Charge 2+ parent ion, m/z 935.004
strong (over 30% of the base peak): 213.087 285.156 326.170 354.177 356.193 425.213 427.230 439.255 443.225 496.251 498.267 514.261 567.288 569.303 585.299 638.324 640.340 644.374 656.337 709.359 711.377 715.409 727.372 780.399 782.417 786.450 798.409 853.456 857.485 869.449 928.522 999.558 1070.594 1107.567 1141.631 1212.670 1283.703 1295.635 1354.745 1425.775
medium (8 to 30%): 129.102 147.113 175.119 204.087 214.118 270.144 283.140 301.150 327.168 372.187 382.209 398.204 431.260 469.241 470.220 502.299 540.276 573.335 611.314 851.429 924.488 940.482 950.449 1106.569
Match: [Acetyl]-TGGVSAAAAAAAAAAAAARQAK
ID confidence: very strong, 99%
Modified residues: acetylation on the N-terminus
Monoisotopic mass: 1867.9864 Da
Measured neutral mass: 1867.993 Da
Residues the ladder does not order: T1-S5, R19-A21
Peak identities: {"y1-H2O": 129.10, "y1": 147.11, "internal GGV": 214.12, "y4": 502.30, "y5": 573.34, "y6": 644.37, "y7": 715.41, "y8": 786.45, "y9": 857.49, "y10": 928.52, "y11": 999.56, "y12": 1070.59, "y13": 1141.63, "y14": 1212.67, "y15": 1283.70, "y16": 1354.75, "y17": 1425.78}

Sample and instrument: The origin of the sample is Homo sapiens. Sample conditions: material: colon mucosal biopsy (sigmoid colon); clinical group: healthy; treatment: snap frozen; time: 0 min before stabilization; method: label-free nanoLC-MS/MS, Q Exactive Plus, positive HCD. Ion dissociation was performed by HCD.